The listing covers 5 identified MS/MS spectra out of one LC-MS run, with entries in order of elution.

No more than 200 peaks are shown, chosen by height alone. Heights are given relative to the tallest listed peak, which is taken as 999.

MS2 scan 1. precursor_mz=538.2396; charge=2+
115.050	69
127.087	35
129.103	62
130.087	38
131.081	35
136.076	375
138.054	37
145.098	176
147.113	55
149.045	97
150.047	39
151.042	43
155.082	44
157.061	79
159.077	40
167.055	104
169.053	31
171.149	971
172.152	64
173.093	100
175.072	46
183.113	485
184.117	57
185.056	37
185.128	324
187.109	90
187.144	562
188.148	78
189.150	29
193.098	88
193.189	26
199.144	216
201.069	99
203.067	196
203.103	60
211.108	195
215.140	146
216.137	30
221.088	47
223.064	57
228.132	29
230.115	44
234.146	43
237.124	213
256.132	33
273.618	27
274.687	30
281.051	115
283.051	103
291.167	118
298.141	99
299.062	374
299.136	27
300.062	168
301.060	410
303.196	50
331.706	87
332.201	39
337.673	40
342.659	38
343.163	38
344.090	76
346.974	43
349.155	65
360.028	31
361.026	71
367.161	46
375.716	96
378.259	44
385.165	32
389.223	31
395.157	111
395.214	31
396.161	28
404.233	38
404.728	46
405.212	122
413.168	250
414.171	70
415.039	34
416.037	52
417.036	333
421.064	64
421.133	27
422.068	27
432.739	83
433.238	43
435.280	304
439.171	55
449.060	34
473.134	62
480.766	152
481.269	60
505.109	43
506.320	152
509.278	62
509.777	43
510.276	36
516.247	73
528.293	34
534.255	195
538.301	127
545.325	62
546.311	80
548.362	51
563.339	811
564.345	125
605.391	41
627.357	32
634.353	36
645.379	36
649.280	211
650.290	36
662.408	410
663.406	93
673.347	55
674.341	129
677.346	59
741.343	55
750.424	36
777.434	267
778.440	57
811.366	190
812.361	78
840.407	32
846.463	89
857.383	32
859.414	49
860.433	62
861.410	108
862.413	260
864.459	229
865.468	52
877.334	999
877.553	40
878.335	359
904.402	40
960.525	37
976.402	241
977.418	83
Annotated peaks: 147.11 (y1 +K) | 234.15 (y2 +S) | 291.17 (y3 +G) | 405.21 (y4 +N) | 534.26 (y5 +E) | 649.28 (y6 +D) | 877.33 (y7 +C[+125.0477]) | 439.17 (y7^2+) | 976.40 (y8 +V) | 199.14 (b2 +VV) | 129.10 (y1-18) | 130.09 (y1-17) | 216.14 (y2-18) | 516.25 (y5-18) | 171.15 (a2) | 473.13 (int. C[+125.0477]DE) | 172.15 (a2 isotope) | 878.34 (y7 isotope)
Assignment: VVC[+125.0477]DENGSK
P(correct): 0.90

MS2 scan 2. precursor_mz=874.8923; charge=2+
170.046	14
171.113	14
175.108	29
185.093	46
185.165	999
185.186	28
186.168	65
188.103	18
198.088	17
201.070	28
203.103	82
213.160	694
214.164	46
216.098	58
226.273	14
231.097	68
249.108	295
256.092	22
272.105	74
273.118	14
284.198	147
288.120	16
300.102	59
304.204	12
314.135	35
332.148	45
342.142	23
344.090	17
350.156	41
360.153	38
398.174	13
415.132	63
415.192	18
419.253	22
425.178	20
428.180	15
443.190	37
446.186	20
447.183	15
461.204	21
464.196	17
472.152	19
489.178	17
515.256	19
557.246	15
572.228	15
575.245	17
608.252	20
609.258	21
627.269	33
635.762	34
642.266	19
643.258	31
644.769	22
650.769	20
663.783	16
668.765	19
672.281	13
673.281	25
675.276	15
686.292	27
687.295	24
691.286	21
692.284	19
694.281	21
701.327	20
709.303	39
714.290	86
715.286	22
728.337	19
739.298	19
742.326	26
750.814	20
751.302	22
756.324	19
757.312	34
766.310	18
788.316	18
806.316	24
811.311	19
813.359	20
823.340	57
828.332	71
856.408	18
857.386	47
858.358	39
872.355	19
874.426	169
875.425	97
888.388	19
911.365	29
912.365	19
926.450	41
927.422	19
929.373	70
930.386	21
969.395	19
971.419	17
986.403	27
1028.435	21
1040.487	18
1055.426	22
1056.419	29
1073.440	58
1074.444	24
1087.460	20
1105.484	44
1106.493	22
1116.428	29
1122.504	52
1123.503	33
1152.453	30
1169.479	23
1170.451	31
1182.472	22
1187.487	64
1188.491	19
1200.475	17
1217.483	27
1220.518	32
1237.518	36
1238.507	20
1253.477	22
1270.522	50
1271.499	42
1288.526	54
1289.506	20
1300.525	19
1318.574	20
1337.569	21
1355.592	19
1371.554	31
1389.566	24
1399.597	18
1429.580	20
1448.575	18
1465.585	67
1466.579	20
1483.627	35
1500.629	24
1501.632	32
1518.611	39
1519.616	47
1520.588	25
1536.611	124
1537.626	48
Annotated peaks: 249.11 (y2 +TE) | 350.16 (y3 +T) | 464.20 (y4 +N) | 608.25 (y6 +GS) | 709.30 (y7 +T) | 823.34 (y8 +N) | 1122.50 (y10 +GK[+114.0429]) | 1237.52 (y11 +D) | 1465.59 (y12 +C[+125.0477]) | 1536.61 (y13 +A) | 213.16 (b2 +IV) | 284.20 (b3 +A) | 926.45 (b7) | 1040.49 (b8 +N) | 231.10 (y2-18) | 332.15 (y3-18) | 446.19 (y4-18) | 691.29 (y7-18) | 806.32 (y8-17) | 1105.48 (y10-17) | 1220.52 (y11-17) | 1448.58 (y12-17) | 1518.61 (y13-18) | 1519.62 (y13-17) | 742.33 (b13-17^2+) | 185.17 (a2) | 171.11 (int. VA) | 175.11 (int. TT-28) | 185.09 (int. TT-18) | 188.10 (int. NT-28) | 198.09 (int. NT-18) | 203.10 (int. TT) | 216.10 (int. NT) | 272.11 (int. AC[+125.0477]-28) | 273.12 (int. NTG) | 300.10 (int. AC[+125.0477]) | 344.09 (int. C[+125.0477]D) | 360.15 (int. NTGS) | 415.19 (int. DGK[+114.0429]) | 472.15 (int. AC[+125.0477]DG) | 515.26 (int. GK[+114.0429]NT) | 186.17 (a2 isotope) | 214.16 (b2 isotope) | 1106.49 (y10-17 isotope) | 1123.50 (y10 isotope) | 1466.58 (y12 isotope) | 1537.63 (y13 isotope)
Assignment: IVAC[+125.0477]DGK[+114.0429]NTGSNTTE
P(correct): 0.90
Protein: Transcription initiation factor IIA subunit 2 (GTF2A2, P52657); Position in protein: 95-109

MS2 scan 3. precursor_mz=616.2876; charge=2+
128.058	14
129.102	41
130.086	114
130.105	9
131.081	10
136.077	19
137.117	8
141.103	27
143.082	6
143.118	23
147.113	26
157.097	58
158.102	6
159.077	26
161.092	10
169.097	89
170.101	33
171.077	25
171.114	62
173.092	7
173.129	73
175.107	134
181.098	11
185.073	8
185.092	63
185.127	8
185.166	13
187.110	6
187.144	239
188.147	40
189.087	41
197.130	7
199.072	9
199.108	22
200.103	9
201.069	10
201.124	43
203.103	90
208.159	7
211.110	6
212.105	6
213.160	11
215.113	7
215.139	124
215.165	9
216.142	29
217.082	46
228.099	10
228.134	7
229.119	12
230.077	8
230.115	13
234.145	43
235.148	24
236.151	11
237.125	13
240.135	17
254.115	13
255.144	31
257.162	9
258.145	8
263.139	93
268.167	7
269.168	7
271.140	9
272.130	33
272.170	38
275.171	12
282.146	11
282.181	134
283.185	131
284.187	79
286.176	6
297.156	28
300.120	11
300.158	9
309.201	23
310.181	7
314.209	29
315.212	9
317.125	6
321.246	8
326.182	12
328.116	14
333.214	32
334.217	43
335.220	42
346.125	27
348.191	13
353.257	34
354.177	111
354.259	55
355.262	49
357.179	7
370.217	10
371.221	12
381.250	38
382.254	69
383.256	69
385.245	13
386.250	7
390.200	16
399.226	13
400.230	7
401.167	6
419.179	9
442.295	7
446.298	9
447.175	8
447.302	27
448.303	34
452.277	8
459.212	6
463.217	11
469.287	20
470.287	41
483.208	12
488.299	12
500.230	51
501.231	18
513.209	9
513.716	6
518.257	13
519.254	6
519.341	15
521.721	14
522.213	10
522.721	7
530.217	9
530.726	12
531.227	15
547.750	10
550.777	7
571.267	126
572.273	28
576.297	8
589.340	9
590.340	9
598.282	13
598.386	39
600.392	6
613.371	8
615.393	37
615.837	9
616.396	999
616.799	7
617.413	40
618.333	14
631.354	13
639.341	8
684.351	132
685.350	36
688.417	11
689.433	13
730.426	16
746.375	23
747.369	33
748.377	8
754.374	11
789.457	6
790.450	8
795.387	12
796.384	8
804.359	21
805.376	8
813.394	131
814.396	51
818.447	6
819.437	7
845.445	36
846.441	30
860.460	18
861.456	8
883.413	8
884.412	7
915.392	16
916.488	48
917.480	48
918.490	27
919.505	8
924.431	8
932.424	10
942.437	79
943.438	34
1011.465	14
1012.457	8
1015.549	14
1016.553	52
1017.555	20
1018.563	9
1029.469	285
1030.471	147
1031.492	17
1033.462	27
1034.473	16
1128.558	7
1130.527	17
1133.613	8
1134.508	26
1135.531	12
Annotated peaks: 272.17 (y2 +PR) | 500.23 (y3 +C[+125.0477]) | 571.27 (y4 +A) | 684.35 (y5 +L) | 813.39 (y6 +E) | 942.44 (y7 +E) | 1029.47 (y8 +S) | 1130.53 (y9 +T) | 203.10 (b2 +TT) | 419.18 (b4 +SE) | 255.14 (y2-17) | 795.39 (y6-18) | 924.43 (y7-18) | 1011.47 (y8-18) | 185.09 (b2-18) | 401.17 (b4-18) | 175.11 (a2) | 328.12 (int. SEE-18) | 346.13 (int. SEE) | 447.18 (int. TSEE) | 459.21 (int. SEEL) | 501.23 (y3 isotope) | 572.27 (y4 isotope) | 685.35 (y5 isotope) | 796.38 (y6-18 isotope) | 814.40 (y6 isotope) | 943.44 (y7 isotope) | 1030.47 (y8 isotope)
Assignment: TTSEELAC[+125.0477]PR
P(correct): 0.90
Protein: Exportin-6 (XPO6, Q96QU8); Position in protein: 152-161
Likely co-fragmented peptide: TIVAVEVQDQK (2+), giving 147.11 (y1) | 215.14 (b2) | 275.17 (y2) | 314.21 (b3) | 385.25 (b4) | 390.20 (y3) | 518.26 (y4) | 746.38 (y6) | 1015.55 (y9)

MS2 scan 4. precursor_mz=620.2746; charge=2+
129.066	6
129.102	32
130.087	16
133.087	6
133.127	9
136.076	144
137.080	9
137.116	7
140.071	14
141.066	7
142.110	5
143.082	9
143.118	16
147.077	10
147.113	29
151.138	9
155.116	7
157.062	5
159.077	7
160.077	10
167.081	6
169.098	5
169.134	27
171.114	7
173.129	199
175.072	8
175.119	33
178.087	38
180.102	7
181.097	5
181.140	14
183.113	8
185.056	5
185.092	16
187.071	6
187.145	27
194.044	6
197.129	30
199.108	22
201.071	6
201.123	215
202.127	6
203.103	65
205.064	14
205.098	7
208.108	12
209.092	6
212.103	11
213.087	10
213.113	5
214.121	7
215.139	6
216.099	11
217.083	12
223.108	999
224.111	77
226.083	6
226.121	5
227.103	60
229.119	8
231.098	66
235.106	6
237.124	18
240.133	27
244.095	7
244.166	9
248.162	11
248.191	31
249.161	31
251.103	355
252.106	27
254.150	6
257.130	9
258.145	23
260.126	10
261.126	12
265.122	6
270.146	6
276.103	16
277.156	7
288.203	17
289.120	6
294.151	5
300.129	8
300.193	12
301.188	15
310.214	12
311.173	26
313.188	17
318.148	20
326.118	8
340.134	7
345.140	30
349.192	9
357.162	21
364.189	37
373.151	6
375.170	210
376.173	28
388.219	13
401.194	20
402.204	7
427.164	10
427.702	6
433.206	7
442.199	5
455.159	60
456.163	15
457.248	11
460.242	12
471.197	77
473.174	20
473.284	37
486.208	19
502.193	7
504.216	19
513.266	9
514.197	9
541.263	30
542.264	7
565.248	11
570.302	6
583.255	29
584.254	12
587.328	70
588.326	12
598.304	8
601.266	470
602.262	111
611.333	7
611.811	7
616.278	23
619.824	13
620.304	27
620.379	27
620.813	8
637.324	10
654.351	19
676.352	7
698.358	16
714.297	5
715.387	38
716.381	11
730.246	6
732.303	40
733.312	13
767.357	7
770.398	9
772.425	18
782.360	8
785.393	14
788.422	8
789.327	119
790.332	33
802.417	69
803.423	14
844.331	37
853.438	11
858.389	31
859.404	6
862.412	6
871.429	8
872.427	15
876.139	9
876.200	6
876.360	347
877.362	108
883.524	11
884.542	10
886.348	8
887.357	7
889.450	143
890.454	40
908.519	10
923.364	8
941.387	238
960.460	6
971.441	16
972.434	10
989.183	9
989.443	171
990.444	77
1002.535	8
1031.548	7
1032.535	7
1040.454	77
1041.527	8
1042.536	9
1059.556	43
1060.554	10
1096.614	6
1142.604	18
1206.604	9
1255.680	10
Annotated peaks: 147.11 (y1 +K) | 375.17 (y2 +C[+125.0477]) | 504.22 (y3 +E) | 601.27 (y4 +P) | 732.30 (y5 +M) | 789.33 (y6 +G) | 876.36 (y7 +S) | 989.44 (y8 +L) | 251.10 (b2 +SY) | 364.19 (b3 +L) | 129.10 (y1-18) | 130.09 (y1-17) | 357.16 (y2-18) | 583.26 (y4-18) | 714.30 (y5-18) | 971.44 (y8-18) | 433.21 (b4-18) | 223.11 (a2) | 173.13 (int. LS-28) | 183.11 (int. LS-18) | 199.11 (int. PE-28) | 201.12 (int. LS) | 209.09 (int. PE-18) | 227.10 (int. PE) | 240.13 (int. LSG-18) | 249.16 (int. YL-28) | 258.15 (int. LSG) | 276.10 (int. SGM) | 277.16 (int. YL) | 455.16 (int. PEC[+125.0477]) | 136.08 (imm. Y) | 137.08 (imm. Y isotope) | 202.13 (int. LS isotope) | 224.11 (a2 isotope) | 252.11 (b2 isotope) | 376.17 (y2 isotope) | 456.16 (int. PEC[+125.0477] isotope) | 584.25 (y4-18 isotope) | 733.31 (y5 isotope) | 790.33 (y6 isotope) | 877.36 (y7 isotope) | 990.44 (y8 isotope)
Assignment: SYLSGMPEC[+125.0477]K
P(correct): 0.90
Protein: AP-2 complex subunit mu (AP2M1, Q96CW1); Position in protein: 204-213
Likely co-fragmented peptide: TENPVIM(ox)GLSSQNGQLR (3+), giving 175.12 (y1) | 231.10 (b2) | 288.20 (y2) | 345.14 (b3) | 473.28 (y4) | 541.26 (b5) | 587.33 (y5) | 654.35 (b6) | 715.39 (y6) | 802.42 (y7) | 889.45 (y8) | 1002.54 (y9) | 1059.56 (y10)

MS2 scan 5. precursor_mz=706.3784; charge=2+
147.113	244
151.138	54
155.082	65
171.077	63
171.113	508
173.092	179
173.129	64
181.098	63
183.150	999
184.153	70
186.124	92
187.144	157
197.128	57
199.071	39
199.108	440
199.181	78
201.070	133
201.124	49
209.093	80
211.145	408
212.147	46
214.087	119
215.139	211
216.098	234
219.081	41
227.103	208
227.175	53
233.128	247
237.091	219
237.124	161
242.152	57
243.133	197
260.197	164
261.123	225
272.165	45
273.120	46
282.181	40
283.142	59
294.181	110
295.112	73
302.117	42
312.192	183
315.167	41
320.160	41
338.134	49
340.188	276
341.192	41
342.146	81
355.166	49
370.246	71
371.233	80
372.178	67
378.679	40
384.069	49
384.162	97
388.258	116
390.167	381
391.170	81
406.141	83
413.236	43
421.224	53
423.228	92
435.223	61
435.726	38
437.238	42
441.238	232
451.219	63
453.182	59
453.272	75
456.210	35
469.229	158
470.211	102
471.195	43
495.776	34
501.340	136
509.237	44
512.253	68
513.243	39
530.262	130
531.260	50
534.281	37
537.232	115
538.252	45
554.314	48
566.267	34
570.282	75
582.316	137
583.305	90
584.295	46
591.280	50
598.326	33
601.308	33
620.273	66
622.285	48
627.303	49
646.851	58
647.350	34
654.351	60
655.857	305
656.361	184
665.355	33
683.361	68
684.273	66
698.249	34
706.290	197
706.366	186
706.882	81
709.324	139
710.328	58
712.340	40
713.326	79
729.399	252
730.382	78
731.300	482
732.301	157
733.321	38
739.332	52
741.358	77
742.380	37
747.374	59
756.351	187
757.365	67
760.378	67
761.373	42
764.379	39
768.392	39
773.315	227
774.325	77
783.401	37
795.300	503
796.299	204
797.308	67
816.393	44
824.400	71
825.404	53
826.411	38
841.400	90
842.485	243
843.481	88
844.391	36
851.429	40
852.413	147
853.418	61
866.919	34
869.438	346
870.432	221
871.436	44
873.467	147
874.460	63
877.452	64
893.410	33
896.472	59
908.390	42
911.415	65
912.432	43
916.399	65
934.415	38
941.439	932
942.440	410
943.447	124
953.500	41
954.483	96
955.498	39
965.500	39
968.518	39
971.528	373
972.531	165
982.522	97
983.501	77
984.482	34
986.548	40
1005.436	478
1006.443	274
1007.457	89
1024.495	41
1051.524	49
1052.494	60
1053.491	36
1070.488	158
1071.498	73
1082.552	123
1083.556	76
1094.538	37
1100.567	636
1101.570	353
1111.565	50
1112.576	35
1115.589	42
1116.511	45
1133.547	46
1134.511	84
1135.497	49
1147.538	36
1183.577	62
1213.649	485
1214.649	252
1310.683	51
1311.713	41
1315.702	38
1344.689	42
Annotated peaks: 147.11 (y1 +K) | 260.20 (y2 +I) | 388.26 (y3 +Q) | 501.34 (y4 +L) | 729.40 (y5 +C[+125.0477]) | 842.49 (y6 +L) | 971.53 (y7 +E) | 1100.57 (y8 +E) | 1213.65 (y9 +L) | 655.86 (y10^2+ +P) | 199.11 (b2 +TP) | 312.19 (b3 +L) | 441.24 (b4 +E) | 570.28 (b5 +E) | 683.36 (b6 +L) | 911.42 (b7 +C[+125.0477]) | 1024.50 (b8 +L) | 370.25 (y3-18) | 371.23 (y3-17) | 413.24 (y6-17^2+) | 953.50 (y7-18) | 954.48 (y7-17) | 1082.55 (y8-18) | 598.33 (y9-18^2+) | 646.85 (y10-18^2+) | 181.10 (b2-18) | 294.18 (b3-18) | 423.23 (b4-18) | 665.36 (b6-18) | 893.41 (b7-18) | 171.11 (a2) | 340.19 (int. PLE) | 372.18 (int. LEE) | 469.23 (int. PLEE) | 470.21 (int. C[+125.0477]LQ) | 582.32 (int. PLEEL) | 341.19 (int. PLE isotope) | 647.35 (y10-18^2+ isotope) | 656.36 (y10^2+ isotope) | 843.48 (y6 isotope) | 972.53 (y7 isotope) | 1083.56 (y8-18 isotope) | 1101.57 (y8 isotope) | 1214.65 (y9 isotope)
Assignment: TPLEELC[+125.0477]LQIK
P(correct): 0.90
Protein: ATP-dependent DNA/RNA helicase DHX36 (DHX36, Q9H2U1); Position in protein: 634-644

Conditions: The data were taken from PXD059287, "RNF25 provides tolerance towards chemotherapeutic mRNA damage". Derived from Homo sapiens. The study asks how cells tolerate RNA damage caused by the chemotherapeutic nucleoside analogue azacytidine, and identifies RNF25 as a resistance factor and GCN1/GCN2 as mediators of the integrated stress response. Triple-SILAC-labelled HAP1 cells of different genotypes (control AAVS, RNF25, GCN1 or GCN2 knockout) were treated with cytidine or azacytidine for 4 hours. Labels were pooled, and ubiquitylome (diGly) and phosphoproteome enrichments were analysed. Digestion enzyme: trypsin. Instrument and fragmentation method: Q Exactive Plus, HCD.